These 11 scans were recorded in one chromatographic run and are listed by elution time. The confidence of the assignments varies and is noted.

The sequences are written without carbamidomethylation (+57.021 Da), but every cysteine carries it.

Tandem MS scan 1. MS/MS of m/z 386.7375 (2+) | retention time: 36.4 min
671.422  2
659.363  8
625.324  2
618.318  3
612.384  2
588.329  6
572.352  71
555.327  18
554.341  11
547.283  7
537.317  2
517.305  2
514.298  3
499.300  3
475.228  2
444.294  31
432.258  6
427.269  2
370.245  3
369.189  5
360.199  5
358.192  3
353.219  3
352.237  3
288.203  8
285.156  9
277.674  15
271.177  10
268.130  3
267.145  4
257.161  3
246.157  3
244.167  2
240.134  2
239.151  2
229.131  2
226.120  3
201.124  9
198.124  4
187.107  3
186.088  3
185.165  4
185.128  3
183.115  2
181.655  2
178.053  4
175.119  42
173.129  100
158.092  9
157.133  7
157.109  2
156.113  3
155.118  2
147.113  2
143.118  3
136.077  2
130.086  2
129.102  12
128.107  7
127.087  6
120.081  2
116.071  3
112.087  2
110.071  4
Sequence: TVQGVIR
Confidence: 85%
Other contenders: something else (confidence 15%)
Bond coverage: 5 of 6
Protein match: Putative peroxiredoxin Rv2521 (bcp, P9WIE1)
Position in protein: 118-124
Assigned peaks: imm(R-NH3) 112.09, y1-H2O 157.11, y1-NH3 158.09, a2 173.13, y1 175.12, b2-H2O 183.12, int(QG) 186.09, b2 201.12, y2-NH3 271.18, int(VQG) 285.16, y2 288.20, y3-NH3 370.25, y4-NH3 427.27, y4 444.29, y5-NH3 555.33, y5 572.35, y6 671.42

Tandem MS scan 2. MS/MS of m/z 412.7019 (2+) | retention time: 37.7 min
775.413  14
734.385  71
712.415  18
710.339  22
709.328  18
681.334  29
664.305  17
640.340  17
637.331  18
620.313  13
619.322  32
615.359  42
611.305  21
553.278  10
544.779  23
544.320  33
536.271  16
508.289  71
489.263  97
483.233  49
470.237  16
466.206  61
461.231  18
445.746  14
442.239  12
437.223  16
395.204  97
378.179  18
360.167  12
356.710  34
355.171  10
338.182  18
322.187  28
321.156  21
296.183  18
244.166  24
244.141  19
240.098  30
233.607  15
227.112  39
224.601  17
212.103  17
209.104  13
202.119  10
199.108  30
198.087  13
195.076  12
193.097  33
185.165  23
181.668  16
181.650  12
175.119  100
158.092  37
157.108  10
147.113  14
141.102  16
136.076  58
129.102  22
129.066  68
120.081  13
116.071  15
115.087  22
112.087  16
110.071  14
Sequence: no reliable match

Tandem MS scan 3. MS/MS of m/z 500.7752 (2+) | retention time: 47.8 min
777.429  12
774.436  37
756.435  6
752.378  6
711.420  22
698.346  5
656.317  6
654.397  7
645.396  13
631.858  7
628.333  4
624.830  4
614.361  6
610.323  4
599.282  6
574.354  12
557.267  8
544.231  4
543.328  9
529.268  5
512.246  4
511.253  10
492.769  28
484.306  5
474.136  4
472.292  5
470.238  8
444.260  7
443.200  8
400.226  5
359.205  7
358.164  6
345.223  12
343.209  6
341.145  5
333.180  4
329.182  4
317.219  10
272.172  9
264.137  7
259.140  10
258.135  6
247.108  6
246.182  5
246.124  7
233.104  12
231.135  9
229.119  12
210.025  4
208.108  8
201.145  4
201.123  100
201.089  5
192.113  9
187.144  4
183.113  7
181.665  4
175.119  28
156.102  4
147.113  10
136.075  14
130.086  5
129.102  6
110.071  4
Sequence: TTSHGTVAVK
Confidence: 80%
Other contenders: something else (confidence 20%)
Assigned peaks: imm(H) 110.07, y1-H2O 129.10, y1-NH3 130.09, y1 147.11, y2 246.18, y3 317.22, y6 574.35, y7 711.42

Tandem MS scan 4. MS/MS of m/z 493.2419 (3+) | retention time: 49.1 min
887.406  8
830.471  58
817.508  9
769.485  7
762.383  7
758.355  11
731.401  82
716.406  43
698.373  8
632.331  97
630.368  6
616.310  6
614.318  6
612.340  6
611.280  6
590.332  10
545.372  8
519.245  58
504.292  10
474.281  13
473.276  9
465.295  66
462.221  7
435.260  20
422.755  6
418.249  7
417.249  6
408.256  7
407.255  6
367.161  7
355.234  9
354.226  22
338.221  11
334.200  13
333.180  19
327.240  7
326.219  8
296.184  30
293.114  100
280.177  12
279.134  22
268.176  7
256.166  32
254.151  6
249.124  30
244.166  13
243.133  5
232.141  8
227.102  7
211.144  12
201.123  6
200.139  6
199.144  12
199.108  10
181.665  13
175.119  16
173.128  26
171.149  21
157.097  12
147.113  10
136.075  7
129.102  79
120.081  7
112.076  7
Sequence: none found
Some peaks fit a peptide that may have been co-isolated: GVVVIGEGEK, 2+, precursor 493.78. Ions: y1 147.11, b2 157.10, b3 256.17, y3 333.18, b4 355.23, y4 462.22, y5 519.25

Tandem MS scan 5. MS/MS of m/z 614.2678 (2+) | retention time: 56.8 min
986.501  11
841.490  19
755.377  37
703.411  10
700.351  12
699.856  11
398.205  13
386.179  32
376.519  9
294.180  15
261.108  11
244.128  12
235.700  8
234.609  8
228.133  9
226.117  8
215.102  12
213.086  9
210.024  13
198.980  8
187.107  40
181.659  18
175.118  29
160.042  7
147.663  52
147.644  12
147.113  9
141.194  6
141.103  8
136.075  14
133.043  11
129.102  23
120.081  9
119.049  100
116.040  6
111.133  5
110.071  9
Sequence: unassigned

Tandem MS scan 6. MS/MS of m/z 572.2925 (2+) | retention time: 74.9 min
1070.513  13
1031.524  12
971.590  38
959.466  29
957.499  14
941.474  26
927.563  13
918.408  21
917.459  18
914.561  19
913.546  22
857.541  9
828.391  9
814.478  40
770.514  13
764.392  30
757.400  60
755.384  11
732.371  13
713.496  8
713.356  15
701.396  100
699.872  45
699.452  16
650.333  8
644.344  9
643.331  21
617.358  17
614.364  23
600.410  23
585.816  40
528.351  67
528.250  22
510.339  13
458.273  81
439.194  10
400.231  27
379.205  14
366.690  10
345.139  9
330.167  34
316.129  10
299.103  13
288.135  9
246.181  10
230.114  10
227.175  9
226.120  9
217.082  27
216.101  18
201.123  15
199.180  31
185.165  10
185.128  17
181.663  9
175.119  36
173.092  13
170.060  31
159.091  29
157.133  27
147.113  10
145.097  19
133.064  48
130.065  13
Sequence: LASDPEGWIR
Confidence: 25%
Other contenders: something else (confidence 75%)
Assigned peaks: a2 157.13, imm(W) 159.09, y1 175.12, b2 185.13, y6++ 379.21, y5-NH3 643.33, y6 757.40, y8 959.47
Probable second peptide in the scan: ATGGSGLGLAIVK, 2+, precursor 572.34. Ions: y1 147.11, b2 173.09, b3 230.11, y2 246.18, y6 600.41, y7 713.50, y8 770.51, y9 857.54, y11 971.59

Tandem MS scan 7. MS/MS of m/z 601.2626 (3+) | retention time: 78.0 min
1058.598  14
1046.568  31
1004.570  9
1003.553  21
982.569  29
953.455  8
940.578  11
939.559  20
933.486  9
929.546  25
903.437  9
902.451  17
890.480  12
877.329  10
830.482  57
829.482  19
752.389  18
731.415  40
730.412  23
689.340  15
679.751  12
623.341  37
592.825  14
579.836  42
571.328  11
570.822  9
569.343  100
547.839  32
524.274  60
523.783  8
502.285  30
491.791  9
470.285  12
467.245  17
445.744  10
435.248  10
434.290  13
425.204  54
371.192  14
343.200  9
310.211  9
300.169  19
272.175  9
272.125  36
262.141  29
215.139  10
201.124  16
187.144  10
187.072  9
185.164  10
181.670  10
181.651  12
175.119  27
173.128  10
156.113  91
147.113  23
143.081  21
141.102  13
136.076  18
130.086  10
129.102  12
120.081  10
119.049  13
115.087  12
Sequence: no reliable match

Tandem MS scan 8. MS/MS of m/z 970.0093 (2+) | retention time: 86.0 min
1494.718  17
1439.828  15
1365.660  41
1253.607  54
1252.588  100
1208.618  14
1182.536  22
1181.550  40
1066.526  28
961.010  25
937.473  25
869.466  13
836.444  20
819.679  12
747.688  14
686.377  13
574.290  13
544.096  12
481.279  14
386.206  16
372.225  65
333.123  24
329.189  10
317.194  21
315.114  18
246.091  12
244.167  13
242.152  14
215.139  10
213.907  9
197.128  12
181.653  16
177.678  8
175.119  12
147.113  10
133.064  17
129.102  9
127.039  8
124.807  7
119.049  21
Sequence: none found

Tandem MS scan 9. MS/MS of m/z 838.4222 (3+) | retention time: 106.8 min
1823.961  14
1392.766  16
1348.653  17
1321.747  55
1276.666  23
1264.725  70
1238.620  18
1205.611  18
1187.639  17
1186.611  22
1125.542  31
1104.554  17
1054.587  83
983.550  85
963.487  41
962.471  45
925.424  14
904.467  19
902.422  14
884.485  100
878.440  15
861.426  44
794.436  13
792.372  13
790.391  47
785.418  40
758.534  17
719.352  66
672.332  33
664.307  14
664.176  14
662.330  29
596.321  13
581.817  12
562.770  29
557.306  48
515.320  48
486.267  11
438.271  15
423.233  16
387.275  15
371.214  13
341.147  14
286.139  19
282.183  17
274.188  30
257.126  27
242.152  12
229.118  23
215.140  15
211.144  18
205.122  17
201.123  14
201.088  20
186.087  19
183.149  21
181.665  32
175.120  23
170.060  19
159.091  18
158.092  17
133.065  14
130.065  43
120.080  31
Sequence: unassigned
Some peaks fit a peptide that may have been co-isolated: THDVNSTLQQIAELTAAGCDIVR, 3+, precursor 838.09. Ions: y1 175.12, y2 274.19, y5 662.33, y6 719.35, y7 790.39, y8 861.43, y9 962.47

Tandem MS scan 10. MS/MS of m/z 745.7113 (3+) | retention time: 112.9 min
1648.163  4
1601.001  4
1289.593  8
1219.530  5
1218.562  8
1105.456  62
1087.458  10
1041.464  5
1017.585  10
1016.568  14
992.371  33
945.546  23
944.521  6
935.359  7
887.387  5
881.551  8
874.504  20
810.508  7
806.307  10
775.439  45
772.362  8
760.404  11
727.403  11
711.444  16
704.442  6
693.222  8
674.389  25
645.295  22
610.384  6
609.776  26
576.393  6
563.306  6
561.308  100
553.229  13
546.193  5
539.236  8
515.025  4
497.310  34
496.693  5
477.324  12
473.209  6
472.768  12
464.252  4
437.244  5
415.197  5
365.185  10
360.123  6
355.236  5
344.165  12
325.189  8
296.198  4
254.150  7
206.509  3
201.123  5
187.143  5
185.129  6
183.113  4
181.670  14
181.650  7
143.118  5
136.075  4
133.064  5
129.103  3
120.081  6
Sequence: no reliable match
Some peaks fit a peptide that may have been co-isolated: M[Oxidation]SDPDMIEGIIAAVTIPVM[Oxidation]AK, 3+, precursor 745.38. Ions: y3 365.19, y4 464.25, y5 561.31, y6 674.39, b6 693.22, y7 775.44, b7 806.31, y8 874.50, y9 945.55, b9 992.37, b10 1105.46

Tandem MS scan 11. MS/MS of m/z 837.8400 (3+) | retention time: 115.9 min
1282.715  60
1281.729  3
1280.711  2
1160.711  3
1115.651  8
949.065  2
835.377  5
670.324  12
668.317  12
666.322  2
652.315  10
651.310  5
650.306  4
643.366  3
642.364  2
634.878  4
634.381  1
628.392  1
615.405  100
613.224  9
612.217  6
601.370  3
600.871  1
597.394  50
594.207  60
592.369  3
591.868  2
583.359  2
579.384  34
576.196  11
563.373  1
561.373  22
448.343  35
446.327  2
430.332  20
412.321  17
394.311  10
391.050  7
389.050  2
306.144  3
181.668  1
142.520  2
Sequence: no confident match

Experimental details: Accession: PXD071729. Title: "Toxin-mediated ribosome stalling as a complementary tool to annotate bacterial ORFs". The sample under study is from Mycobacterium tuberculosis H37Rv. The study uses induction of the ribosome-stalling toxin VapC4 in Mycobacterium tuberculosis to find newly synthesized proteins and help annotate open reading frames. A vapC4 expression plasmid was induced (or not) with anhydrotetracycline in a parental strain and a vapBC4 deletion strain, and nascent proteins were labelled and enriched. Digestion of the proteins employed trypsin. Measured on Orbitrap Eclipse.